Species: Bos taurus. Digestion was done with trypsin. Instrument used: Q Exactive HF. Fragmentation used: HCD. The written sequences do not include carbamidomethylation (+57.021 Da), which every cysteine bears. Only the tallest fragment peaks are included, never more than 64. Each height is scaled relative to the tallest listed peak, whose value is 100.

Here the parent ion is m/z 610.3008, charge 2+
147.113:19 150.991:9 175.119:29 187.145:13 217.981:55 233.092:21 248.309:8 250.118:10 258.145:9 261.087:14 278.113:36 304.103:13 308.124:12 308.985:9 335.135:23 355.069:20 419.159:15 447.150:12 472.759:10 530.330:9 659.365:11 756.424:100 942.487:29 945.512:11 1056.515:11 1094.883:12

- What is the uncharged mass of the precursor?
  1218.587 Da, i.e. (m/z − 1.00728) × 2.

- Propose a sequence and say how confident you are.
  YNGEPELIER
Est. probability: 0.99

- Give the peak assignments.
  * 175.119 = y1
* 250.118 = a2
* 261.087 = b2-NH3
* 278.113 = b2
* 335.135 = b3
* 447.150 = b4-NH3
* 530.330 = y4
* 659.365 = y5
* 756.424 = y6
* 942.487 = y8

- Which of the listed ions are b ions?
  b2 and b3.

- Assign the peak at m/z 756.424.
  The signal at m/z 756.424 is annotated y6: the last 6 residues (PELIER), charge 1+.